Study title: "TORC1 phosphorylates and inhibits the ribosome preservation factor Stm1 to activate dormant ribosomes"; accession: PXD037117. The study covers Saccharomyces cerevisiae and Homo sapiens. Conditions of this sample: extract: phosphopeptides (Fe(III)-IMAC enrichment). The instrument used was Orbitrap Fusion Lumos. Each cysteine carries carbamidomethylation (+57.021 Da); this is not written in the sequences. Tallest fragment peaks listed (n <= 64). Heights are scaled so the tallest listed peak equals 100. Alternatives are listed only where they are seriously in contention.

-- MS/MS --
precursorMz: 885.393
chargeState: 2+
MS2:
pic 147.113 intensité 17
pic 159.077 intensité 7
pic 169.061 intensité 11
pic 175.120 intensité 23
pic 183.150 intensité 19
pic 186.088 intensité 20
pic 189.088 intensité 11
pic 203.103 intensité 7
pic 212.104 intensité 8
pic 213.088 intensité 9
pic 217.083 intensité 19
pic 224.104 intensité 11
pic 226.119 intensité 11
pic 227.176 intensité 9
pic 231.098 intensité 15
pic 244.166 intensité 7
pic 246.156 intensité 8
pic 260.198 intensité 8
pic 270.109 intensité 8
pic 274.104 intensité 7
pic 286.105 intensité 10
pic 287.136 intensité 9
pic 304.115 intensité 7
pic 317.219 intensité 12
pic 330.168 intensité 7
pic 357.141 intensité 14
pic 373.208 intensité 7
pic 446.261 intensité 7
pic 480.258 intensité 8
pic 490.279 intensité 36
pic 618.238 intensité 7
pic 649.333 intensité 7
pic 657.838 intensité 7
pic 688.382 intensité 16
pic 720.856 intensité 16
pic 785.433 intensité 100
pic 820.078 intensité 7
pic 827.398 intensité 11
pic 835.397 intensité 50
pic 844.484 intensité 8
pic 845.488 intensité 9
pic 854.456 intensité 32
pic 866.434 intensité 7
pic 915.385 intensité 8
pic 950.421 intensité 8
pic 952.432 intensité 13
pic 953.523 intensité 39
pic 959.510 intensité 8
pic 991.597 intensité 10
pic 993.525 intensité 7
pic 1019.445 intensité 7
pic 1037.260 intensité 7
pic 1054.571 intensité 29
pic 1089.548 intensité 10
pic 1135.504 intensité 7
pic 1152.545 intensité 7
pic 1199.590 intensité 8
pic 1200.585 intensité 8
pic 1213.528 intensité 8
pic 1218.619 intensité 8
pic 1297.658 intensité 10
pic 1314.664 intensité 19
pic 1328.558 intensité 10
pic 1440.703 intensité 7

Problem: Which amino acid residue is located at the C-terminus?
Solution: Arginine [R].

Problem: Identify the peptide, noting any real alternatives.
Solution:
  SESADQTVS[Phospho]PPTPFAR | near certain, 99%

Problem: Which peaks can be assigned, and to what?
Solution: [(159.077, "internal SA"), (175.120, "y1"), (189.088, "a2"), (217.083, "b2"), (246.156, "y2"), (274.104, "internal SAD"), (286.105, "b3-H2O"), (304.115, "b3"), (357.141, "b4-H2O"), (490.279, "y4"), (618.238, "b6"), (649.333, "y12-H3PO4++"), (688.382, "y6"), (785.433, "y7"), (854.456, "y8-H3PO4"), (952.432, "y8"), (953.523, "y9-H3PO4"), (1054.571, "y10-H3PO4"), (1152.545, "y10"), (1297.658, "y12-H3PO4")]

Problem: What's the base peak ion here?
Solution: At m/z 785.433 the ion is y7, which denotes the last 7 residues (PPTPFAR), charge 1+.

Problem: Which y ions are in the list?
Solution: y1, y2, y4, y6, y7, y8 and y10.

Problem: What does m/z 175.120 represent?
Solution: For m/z 175.120, the assignment is y1: the last residue (R), charge 1+.